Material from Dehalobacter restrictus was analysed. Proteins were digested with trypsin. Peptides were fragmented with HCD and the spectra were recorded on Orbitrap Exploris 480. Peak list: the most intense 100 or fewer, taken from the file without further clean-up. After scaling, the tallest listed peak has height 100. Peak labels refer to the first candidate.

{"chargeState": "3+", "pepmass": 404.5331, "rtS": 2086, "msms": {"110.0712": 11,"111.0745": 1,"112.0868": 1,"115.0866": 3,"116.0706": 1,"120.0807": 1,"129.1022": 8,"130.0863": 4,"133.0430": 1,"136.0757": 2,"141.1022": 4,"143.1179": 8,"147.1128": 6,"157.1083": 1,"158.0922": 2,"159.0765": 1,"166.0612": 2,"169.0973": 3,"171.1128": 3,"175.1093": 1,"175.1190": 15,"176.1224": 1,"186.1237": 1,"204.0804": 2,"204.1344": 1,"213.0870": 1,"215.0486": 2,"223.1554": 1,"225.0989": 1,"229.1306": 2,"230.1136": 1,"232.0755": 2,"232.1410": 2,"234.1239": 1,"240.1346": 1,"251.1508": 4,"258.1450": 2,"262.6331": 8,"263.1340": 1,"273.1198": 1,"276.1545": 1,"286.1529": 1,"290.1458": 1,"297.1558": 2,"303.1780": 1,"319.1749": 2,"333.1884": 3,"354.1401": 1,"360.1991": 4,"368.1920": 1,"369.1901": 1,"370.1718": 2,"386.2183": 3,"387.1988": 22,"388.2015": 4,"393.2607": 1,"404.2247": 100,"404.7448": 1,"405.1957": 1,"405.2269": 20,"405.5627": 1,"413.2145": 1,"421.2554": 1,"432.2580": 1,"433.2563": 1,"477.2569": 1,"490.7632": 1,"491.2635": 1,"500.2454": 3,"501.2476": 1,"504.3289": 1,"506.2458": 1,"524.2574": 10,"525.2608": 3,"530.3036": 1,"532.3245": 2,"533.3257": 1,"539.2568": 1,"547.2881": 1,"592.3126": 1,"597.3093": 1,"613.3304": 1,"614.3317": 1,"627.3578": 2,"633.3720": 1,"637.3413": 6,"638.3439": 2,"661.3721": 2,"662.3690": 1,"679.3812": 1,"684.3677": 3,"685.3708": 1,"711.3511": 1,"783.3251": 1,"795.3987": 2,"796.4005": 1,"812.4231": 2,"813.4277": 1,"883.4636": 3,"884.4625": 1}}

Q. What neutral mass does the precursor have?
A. First m/z − 1.00728, then × 3: 1210.577 Da.

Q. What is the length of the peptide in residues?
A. Residue count: 11.

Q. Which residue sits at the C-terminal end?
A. Lysine, written K.

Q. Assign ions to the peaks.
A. y(1) +K 147.1128 | y(2) +E 276.1545 | y(3) +H 413.2145 | y(4) +S 500.2454 | y(5) +I 613.3304 | y(6) +A 684.3677 | y(7) +Q 812.4231 | y(8) +A 883.4636 | y(9)^2+ +P 490.7632 | b(2) +AC(cam) 232.0755 | y(1)-H2O 129.1022 | y(1)-NH3 130.0863 | y(2)-H2O 258.1450 | y(7)-NH3 795.3987 | a(2) 204.0804 | internal PAQ 297.1558 | internal SHE 354.1401 | internal PAQA 368.1920 | imm H 110.0712 | imm C(cam) 133.0430 | imm H isotope 111.0745 | y(9)^2+ isotope 491.2635 | y(4) isotope 501.2476 | y(5) isotope 614.3317 | y(6) isotope 685.3708 | y(7)-NH3 isotope 796.4005 | y(7) isotope 813.4277 | y(8) isotope 884.4625

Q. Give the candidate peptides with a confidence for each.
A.
- AC(cam)PAQAISHEK, probability 0.99

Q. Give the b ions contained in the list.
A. b2.

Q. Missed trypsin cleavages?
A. It has none.

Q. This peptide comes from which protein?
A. Reductive dehalogenase (GQ588_12210, A0A857DLM6), residues 429 to 439 (other genes whose proteins hold it: 1).